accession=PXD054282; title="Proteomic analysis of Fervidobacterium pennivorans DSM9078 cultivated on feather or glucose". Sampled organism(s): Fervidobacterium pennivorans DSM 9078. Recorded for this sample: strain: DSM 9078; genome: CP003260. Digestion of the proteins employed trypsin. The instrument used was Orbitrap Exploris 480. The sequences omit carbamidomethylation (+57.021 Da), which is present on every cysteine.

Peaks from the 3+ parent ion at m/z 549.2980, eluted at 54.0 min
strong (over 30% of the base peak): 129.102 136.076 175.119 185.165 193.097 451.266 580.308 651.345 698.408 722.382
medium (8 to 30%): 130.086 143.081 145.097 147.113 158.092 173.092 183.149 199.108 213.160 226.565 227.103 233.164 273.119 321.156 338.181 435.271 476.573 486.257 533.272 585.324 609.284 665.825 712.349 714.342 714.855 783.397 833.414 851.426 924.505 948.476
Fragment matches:
- 136.08: immonium Y
- 143.08: internal AA
- 158.09: y1-NH3
- 175.12: y1
- 185.17: a2
- 199.11: internal PE-CO
- 213.16: b2
- 227.10: internal PE
- 321.16: y2-NH3
- 338.18: y2
- 451.27: y3
- 486.26: internal KLED
- 580.31: y4
- 651.35: y5
- 698.41: b6
- 722.38: y6
- 833.41: y7-H2O
- 851.43: y7
- 924.51: b8
- 948.48: y8
Peptide call: IVKLEDPEAAEIYR
Conf.: 0.99
PTMs: none | Precursor error: -0.1 ppm | Backbone bonds with an ion: 9 of 13 | Taxon: Fervidobacterium pennivorans | Precursor neutral mass: 1644.872 Da | Order not shown by the fragments: I1-V2, K3-D6